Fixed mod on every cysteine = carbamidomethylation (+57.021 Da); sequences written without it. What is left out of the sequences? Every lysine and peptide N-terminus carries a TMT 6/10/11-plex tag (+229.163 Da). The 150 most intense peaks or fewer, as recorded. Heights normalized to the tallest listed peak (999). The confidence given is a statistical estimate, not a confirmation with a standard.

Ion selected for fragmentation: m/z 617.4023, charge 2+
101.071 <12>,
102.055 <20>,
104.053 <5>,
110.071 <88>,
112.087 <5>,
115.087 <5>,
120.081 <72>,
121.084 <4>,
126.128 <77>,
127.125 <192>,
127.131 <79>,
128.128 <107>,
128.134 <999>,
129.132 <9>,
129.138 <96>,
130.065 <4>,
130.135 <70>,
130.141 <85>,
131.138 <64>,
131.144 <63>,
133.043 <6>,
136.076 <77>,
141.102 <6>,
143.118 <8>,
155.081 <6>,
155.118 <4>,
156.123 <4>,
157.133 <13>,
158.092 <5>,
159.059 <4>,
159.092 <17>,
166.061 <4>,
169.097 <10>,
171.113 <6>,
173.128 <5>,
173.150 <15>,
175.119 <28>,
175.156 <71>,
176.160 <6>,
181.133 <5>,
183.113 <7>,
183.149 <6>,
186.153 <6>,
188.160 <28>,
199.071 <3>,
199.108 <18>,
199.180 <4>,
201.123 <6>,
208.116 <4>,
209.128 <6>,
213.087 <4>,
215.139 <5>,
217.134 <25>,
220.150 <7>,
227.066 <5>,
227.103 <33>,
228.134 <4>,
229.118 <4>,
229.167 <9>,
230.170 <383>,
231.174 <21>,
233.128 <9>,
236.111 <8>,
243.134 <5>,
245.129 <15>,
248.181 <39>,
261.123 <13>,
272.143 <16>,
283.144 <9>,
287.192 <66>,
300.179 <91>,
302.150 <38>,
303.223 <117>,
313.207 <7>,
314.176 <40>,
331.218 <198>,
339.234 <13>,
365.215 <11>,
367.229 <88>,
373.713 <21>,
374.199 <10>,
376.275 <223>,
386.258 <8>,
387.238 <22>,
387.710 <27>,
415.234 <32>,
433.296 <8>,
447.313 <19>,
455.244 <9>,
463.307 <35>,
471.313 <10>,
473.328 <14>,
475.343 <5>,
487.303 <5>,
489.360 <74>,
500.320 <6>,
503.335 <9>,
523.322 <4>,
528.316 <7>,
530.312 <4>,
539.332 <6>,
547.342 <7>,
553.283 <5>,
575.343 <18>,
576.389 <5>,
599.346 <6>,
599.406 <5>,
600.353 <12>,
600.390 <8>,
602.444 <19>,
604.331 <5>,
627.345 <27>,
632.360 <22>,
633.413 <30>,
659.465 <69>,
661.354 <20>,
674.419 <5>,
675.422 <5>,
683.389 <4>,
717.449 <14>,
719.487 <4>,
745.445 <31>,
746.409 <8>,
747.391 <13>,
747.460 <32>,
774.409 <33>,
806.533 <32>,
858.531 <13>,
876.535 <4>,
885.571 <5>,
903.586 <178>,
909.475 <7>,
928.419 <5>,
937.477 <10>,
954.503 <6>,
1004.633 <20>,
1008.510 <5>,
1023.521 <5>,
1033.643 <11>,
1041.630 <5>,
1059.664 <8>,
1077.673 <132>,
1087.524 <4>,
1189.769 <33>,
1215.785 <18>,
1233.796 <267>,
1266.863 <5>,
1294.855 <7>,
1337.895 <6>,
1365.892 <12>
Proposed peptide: TPFGLIK, high
Modified residues: only the fixed ones
Theoretical neutral mass: 1232.7898 Da
Cleavages seen: 6 of 6
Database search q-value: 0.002
From protein: Calpain-9 (CAPN9, O14815)
Protein positions: 246-252
Protein's organism: Homo sapiens
Marked peaks: 120.081 -> imm. F, 121.084 -> imm. F isotope, 126.128 -> reporter, 127.125 -> reporter, 127.131 -> reporter, 128.128 -> reporter, 128.134 -> reporter, 129.132 -> reporter, 129.138 -> reporter, 130.135 -> reporter, 130.141 -> reporter, 131.138 -> reporter, 131.144 -> reporter, 230.170 -> cleaved tag, 231.174 -> cleaved tag isotope, 302.150 -> internal PFG, 303.223 -> a1+, 331.218 -> b1+, 376.275 -> y1+, 415.234 -> internal PFGL, 489.360 -> y2+, 528.316 -> internal PFGLI, 547.342 -> a3+, 575.343 -> b3+, 602.444 -> y3+, 632.360 -> b4+, 659.465 -> y4+, 717.449 -> a5+, 745.445 -> b5+, 806.533 -> y5+, 858.531 -> b6+, 903.586 -> y6+, 1233.796 -> p+

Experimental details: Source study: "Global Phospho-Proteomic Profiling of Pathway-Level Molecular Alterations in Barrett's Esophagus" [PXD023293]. The sample material stems from Homo sapiens. Sample conditions: material: esophageal biopsy; multiplexed: Barrett's esophagus, paired adjacent normal and non-Barrett's control biopsies. The enzyme used for digestion was trypsin. MS/MS acquired on Q Exactive HF-X. Processing: isotope clusters collapsed and converted to charge 1; other peaks left as measured.